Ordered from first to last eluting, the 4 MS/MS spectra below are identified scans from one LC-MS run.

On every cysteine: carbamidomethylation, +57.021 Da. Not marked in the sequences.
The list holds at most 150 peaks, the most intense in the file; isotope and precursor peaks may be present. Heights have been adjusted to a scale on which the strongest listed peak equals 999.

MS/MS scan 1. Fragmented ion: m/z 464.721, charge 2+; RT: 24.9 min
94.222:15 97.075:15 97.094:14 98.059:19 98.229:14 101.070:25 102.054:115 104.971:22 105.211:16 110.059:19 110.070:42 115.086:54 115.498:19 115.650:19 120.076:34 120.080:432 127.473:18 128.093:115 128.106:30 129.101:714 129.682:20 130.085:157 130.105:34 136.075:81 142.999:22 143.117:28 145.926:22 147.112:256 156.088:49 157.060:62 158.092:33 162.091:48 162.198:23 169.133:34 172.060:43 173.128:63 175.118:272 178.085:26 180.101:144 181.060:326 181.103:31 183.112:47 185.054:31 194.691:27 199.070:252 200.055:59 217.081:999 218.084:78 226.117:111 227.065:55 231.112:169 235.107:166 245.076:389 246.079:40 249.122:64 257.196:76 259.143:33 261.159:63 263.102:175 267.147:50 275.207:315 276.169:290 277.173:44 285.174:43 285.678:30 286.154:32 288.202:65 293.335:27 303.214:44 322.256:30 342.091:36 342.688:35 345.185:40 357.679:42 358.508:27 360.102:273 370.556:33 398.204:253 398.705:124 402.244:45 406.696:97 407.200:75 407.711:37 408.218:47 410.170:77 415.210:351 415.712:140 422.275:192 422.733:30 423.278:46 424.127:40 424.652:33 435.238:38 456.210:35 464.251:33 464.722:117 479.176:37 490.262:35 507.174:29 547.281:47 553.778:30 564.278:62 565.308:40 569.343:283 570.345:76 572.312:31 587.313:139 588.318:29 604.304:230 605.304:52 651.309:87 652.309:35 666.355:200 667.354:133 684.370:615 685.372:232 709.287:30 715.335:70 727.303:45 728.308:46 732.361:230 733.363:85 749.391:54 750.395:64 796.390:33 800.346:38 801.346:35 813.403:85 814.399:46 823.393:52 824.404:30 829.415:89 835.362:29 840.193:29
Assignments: 147.112 y1 +K; 275.207 y2 +K; 422.275 y3 +F; 569.343 y4 +F; 285.174 y4(2+); 684.370 y5 +D; 342.688 y5(2+); 813.403 y6 +E; 245.076 b2 +DE; 360.102 b3 +D; 507.174 b4 +F; 129.101 y1-H2O; 130.085 y1-NH3; 257.196 y2-H2O; 666.355 y5-H2O; 796.390 y6-NH3; 398.204 y6-H2O(2+); 227.065 b2-H2O; 342.091 b3-H2O; 217.081 a2; 479.176 a4; 456.210 precursor-NH3(2+); 464.722 precursor(2+); 235.107 int DF-CO; 263.102 int DF; 276.169 int FK; 410.170 int DFF; 102.054 immonium E; 120.080 immonium F; 130.105 y1-H2O 13C; 218.084 a2 13C; 246.079 b2 13C; 277.173 int FK 13C; 285.678 y4(2+) 13C; 398.705 y6-H2O(2+) 13C; 423.278 y3 13C; 570.345 y4 13C; 667.354 y5-H2O 13C; 685.372 y5 13C; 814.399 y6 13C
Putative peptide: DEDFFKK
Confidence in the match: 99%

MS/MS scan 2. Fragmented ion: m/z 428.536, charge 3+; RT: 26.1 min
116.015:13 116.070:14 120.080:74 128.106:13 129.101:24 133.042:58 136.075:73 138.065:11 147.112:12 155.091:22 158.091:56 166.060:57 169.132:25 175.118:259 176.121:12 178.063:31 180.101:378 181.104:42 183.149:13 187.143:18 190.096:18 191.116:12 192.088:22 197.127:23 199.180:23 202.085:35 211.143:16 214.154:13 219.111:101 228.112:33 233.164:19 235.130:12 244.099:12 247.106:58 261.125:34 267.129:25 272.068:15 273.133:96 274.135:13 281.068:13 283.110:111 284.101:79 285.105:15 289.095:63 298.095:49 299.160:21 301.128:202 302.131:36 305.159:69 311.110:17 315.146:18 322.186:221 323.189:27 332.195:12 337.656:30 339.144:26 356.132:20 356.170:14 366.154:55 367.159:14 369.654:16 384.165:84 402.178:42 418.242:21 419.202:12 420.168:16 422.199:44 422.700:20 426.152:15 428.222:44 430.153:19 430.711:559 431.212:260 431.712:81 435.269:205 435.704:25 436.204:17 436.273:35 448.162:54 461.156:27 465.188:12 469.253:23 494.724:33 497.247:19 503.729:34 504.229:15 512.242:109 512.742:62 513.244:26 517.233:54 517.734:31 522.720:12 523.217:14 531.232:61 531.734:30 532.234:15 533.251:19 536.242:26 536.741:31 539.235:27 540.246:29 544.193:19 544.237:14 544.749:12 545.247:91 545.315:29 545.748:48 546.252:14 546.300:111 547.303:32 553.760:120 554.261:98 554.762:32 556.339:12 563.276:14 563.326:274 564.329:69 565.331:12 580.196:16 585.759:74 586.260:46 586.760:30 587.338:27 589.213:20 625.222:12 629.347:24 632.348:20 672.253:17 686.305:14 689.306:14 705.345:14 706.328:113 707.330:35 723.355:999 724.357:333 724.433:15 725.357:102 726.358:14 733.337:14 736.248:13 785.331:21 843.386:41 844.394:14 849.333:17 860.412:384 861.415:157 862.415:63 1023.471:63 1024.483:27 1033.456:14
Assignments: 175.118 y1 +R; 322.186 y2 +F; 435.269 y3 +L; 563.326 y4 +Q; 723.355 y5 +C; 860.412 y6 +H; 430.711 y6(2+); 1023.471 y7 +Y; 512.242 y7(2+); 585.759 y8(2+) +M(+15.99); 261.125 b2 +IM(+15.99); 849.333 b6; 158.091 y1-NH3; 305.159 y2-NH3; 418.242 y3-NH3; 545.315 y4-H2O; 546.300 y4-NH3; 706.328 y5-NH3; 843.386 y6-NH3; 422.199 y6-NH3(2+); 503.729 y7-NH3(2+); 553.760 y8-CH4SO(2+); 197.127 b2-CH4SO; 497.247 b4-CH4SO; 785.331 b6-CH4SO; 273.133 int YH-CO; 289.095 int CQ; 298.095 int HC; 301.128 int YH; 402.178 int CQL; 426.152 int HCQ; 448.162 int M(+15.99)YH; 461.156 int YHC; 539.235 int HCQL; 589.213 int YHCQ; 120.080 immonium F; 133.042 immonium C(cam); 136.075 immonium Y; 176.121 y1 13C; 274.135 int YH-CO 13C; 302.131 int YH 13C; 323.189 y2 13C; 422.700 y6-NH3(2+) 13C; 431.212 y6(2+) 13C; 431.712 y6(2+) 13C2; 436.273 y3 13C; 504.229 y7-NH3(2+) 13C; 512.742 y7(2+) 13C; 513.244 y7(2+) 13C2; 547.303 y4-NH3 13C; 554.261 y8-CH4SO(2+) 13C; 554.762 y8-CH4SO(2+) 13C2; 564.329 y4 13C; 565.331 y4 13C2; 586.260 y8(2+) 13C; 586.760 y8(2+) 13C2; 707.330 y5-NH3 13C; 724.357 y5 13C; 725.357 y5 13C2; 726.358 y5 13C3; 844.394 y6-NH3 13C; 861.415 y6 13C; 862.415 y6 13C2; 1024.483 y7 13C
Putative peptide: IM(+15.99)YHCQLFR
Confidence in the match: 99%

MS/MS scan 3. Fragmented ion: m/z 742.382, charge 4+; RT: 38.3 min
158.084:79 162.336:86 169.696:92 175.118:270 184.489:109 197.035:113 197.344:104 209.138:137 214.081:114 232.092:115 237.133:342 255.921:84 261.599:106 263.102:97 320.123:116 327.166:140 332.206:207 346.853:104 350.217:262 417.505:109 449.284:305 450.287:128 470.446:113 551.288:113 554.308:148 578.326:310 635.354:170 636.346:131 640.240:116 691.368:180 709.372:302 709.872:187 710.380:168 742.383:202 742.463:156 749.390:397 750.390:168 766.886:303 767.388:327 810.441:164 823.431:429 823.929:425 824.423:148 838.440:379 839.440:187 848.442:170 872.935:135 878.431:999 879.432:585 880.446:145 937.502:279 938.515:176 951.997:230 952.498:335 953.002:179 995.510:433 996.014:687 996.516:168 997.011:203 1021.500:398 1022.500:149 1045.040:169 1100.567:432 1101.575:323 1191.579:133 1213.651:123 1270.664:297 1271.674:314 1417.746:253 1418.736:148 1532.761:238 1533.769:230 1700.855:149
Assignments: 175.118 y1 +R; 554.308 y4 +NHK; 691.368 y5 +H; 838.440 y6 +F; 937.502 y7 +V; 1100.567 y8 +Y; 1213.651 y9 +L; 1270.664 y10 +G; 1417.746 y11 +F; 709.372 y11(2+); 1532.761 y12 +D; 766.886 y12(2+); 823.431 y13(2+) +I; 951.997 y16(2+) +GSL; 995.510 y17(2+) +S; 1045.040 y18(2+) +V; 237.133 b2 +HV; 350.217 b3 +L; 449.284 b4 +V; 578.326 b5 +E; 635.354 b6 +G; 749.390 b7 +N; 878.431 b8 +E; 332.206 b3-H2O; 209.138 a2; 742.383 precursor(4+); 214.081 int SGS-H2O; 232.092 int SGS; 263.102 int DF; 320.123 int DFG; 450.287 b4 13C; 709.872 y11(2+) 13C; 710.380 y11(2+) 13C2; 750.390 b7 13C; 767.388 y12(2+) 13C; 823.929 y13(2+) 13C; 839.440 y6 13C; 879.432 b8 13C; 952.498 y16(2+) 13C; 953.002 y16(2+) 13C2; 996.014 y17(2+) 13C; 996.516 y17(2+) 13C2; 997.011 y17(2+) 13C3; 1101.575 y8 13C; 1271.674 y10 13C; 1533.769 y12 13C
Putative peptide: HVLVEGNEVSGSLIDFGLYVFHNHKR
Confidence in the match: 99%

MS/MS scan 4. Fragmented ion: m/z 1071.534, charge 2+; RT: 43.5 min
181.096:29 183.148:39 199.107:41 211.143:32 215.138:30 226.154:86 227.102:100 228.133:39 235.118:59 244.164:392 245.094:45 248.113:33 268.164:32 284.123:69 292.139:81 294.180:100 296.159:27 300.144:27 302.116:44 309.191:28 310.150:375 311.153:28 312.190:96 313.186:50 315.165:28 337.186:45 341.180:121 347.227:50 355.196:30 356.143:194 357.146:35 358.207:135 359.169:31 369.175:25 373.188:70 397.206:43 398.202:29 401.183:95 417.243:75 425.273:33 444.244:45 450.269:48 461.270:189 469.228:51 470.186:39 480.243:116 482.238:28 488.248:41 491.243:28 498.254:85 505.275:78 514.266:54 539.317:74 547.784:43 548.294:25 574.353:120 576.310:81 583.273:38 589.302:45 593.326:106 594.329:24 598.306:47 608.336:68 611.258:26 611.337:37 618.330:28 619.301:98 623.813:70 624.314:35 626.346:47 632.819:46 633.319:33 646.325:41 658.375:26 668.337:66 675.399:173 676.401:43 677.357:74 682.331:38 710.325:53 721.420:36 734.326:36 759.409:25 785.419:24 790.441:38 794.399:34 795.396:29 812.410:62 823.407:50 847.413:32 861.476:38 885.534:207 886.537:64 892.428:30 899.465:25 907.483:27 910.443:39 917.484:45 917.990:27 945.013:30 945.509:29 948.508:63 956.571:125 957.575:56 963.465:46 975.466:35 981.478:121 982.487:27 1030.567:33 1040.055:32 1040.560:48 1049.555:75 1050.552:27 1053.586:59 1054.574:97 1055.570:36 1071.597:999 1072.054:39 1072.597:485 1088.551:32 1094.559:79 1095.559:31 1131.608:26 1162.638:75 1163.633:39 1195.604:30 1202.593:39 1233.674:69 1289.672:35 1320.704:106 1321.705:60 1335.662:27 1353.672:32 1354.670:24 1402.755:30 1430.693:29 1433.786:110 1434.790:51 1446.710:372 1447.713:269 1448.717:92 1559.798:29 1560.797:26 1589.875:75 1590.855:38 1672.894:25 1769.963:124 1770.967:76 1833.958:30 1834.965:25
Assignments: 417.243 y3 +IER; 619.301 y5 +SD; 734.326 y6 +D; 847.413 y7 +I; 975.466 y8 +Q; 1088.551 y9 +L; 1202.593 y10 +N; 1446.710 y12 +PF; 1559.798 y13 +L; 228.133 b2 +IN; 583.273 b5 +PEE; 1447.713 y12 13C; 1448.717 y12 13C2; 1560.797 y13 13C
Putative peptide: INPEELPFNLQIDSDIER
Confidence in the match: 90%
Apparently also in the isolation window: TAHPM(+15.99)GVLSALTSALTAFNPK/2 at m/z 1072.06, with 244.164 y2; 310.150 b3; 358.207 y3; 505.275 y4; 576.310 y5; 611.258 b6; 677.357 y6; 710.325 b7; 790.441 y7; 823.407 b8; 861.476 y8; 910.443 b9; 948.508 y9; 981.478 b10; 1049.555 y10; 1094.559 b11; 1162.638 y11; 1195.604 b12; 1233.674 y12; 1320.704 y13; 1353.672 b14; 1433.786 y14; 1589.875 y16; 1833.958 y18

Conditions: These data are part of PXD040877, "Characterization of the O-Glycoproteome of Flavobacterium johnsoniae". Source species: Flavobacterium johnsoniae UW101. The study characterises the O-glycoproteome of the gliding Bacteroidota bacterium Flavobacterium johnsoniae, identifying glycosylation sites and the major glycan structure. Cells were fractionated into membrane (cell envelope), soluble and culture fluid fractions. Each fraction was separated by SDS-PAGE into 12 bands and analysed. Conditions of this sample: strain: UW101; material: soluble fraction; extract: SDS-PAGE gel bands, trypsin digest. Digestion: trypsin. MS instrument: Orbitrap Fusion Lumos.